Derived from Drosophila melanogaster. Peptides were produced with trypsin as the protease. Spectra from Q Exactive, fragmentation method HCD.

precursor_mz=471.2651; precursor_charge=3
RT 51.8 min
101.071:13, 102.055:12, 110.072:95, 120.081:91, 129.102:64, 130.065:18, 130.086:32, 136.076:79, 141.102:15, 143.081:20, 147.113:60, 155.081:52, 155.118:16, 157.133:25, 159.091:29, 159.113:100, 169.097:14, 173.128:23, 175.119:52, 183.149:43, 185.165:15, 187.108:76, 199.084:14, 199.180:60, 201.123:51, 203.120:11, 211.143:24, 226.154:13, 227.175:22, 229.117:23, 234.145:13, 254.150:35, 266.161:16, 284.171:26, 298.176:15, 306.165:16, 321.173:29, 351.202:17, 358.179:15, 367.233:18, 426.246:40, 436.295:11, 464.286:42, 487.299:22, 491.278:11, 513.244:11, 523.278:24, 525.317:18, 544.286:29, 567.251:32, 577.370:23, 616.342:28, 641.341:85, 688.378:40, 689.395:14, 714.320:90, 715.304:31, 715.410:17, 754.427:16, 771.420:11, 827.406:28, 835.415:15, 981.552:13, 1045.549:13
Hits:
1) IPGVPIM[Oxidation]YVAAHK [99%]
Mods: oxidation on M7 | Precursor mass error: +2.9 ppm | Share of listed intensity explained: 43% | Source protein: rRNA-processing protein FCF1 homolog (Bka, Q9VL75) | Protein positions: 174-186 | Species: Drosophila melanogaster
Assignments:
110.072 → H immonium
129.102 → y1-H2O
130.086 → y1-NH3
136.076 → Y immonium
147.113 → y1
183.149 → a2
211.143 → b2
254.150 → int(PGV)
266.161 → y2-H2O
284.171 → y2
351.202 → int(PGVP)
358.179 → int(PIM[Oxidation])
367.233 → b4
426.246 → y4
436.295 → a5
464.286 → b5
491.278 → y9-CH4SO^2+
523.278 → y9^2+
525.317 → y5
577.370 → b6
641.341 → y12-NH3^2+
688.378 → y6
771.420 → y7-CH4SO
835.415 → y7
981.552 → y9-CH4SO
1045.549 → y9